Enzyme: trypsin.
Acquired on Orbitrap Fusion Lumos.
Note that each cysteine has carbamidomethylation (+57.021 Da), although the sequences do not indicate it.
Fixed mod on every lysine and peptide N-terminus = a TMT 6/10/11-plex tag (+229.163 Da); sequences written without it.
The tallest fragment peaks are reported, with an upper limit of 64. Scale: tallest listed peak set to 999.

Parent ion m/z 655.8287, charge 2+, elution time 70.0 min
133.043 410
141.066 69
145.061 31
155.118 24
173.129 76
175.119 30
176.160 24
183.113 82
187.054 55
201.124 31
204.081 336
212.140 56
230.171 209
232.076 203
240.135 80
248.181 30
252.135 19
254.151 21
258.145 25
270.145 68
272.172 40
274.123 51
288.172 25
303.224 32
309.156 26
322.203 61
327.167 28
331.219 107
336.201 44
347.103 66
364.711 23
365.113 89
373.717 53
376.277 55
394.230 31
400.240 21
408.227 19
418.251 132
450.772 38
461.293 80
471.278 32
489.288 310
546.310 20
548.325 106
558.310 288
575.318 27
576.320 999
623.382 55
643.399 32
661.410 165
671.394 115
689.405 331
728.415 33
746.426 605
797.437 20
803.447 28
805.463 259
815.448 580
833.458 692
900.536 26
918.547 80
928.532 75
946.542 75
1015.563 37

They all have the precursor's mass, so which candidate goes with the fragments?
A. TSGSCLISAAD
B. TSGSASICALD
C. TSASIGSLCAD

TSASIGSLCAD, listed as C. b and y ions matched: 2 for A, 3 for B and 9 for C.

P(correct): 99%
Annotated peaks: 576.320 is b4 | 833.458 is b7 | 746.426 is b6 | 815.448 is b7-H2O | 133.043 is Imm-C(cam) | 204.081 is int CA-CO | 689.405 is b5 | 489.288 is b3 | 558.310 is b4-H2O | 805.463 is a7 | 230.171 is tag ion | 232.076 is int CA | 661.410 is a5 | 418.251 is b2 | 671.394 is b5-H2O | 331.219 is b1 | 548.325 is a4 | 365.113 is y3 | 183.113 is int SI-H2O | 918.547 is a8 | 461.293 is a3 | 240.135 is int SIG-H2O | 173.129 is int SI-CO | 946.542 is b8 | 928.532 is b8-H2O | 347.103 is y3-H2O | 274.123 is int LC | 728.415 is b6-H2O | 303.224 is a1 | 471.278 is b3-H2O | 201.124 is int SI | 145.061 is int GS | 258.145 is int SIG | 400.240 is b2-H2O